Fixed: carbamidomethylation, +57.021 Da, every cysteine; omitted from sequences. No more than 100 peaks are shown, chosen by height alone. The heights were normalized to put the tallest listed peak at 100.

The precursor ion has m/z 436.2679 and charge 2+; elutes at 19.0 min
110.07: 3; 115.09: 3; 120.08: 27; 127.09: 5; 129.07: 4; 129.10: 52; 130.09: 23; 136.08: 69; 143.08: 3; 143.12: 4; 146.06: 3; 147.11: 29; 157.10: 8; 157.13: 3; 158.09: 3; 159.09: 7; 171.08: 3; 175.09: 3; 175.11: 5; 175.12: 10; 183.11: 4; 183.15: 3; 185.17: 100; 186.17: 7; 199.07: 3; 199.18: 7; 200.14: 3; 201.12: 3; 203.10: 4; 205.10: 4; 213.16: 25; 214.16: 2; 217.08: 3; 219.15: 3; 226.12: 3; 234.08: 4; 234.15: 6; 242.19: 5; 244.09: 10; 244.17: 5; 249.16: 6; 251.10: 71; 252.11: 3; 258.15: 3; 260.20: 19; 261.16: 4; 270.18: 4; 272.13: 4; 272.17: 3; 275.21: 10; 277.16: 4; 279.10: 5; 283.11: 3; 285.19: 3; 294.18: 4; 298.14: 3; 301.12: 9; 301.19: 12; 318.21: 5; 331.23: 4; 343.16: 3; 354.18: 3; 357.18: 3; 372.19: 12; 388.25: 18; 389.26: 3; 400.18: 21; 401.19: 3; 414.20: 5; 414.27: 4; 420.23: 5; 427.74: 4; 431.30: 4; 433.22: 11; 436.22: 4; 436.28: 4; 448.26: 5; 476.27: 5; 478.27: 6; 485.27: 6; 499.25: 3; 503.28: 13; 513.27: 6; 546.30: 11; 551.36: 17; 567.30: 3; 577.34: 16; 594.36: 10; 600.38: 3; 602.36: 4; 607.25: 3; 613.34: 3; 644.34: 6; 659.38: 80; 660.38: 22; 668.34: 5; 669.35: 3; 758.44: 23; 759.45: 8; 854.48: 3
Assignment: IVGVDGAIK [very strong]
Calculated monoisotopic mass: 870.5175 Da; Cleavages seen: 7 of 8; Protein: E3 ubiquitin-protein ligase HECTD1 (HECTD1, Q9ULT8); Protein's organism: Homo sapiens; Measured neutral mass: 870.521 Da; Residues whose order the peaks leave open: D5-G6
Annotated peaks:
mz,ion
185.17,a2
659.38,y7
129.10,y1-H2O
147.11,y1
213.16,b2
758.44,y8
130.09,y1-NH3
660.38,y7 iso1
260.20,y2
503.28,y5
244.09,internal DGA
759.45,y8 iso1
186.17,a2 iso1
485.27,y5-H2O
242.19,a3
270.18,b3
272.13,internal GVD
602.36,y6
331.23,y3
357.18,internal DGAI
343.16,internal VDGA

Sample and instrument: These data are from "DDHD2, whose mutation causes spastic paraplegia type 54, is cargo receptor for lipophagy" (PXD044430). The origin of the sample is Homo sapiens. Peptides were generated by digestion with trypsin. Acquired on Orbitrap Fusion Lumos with HCD.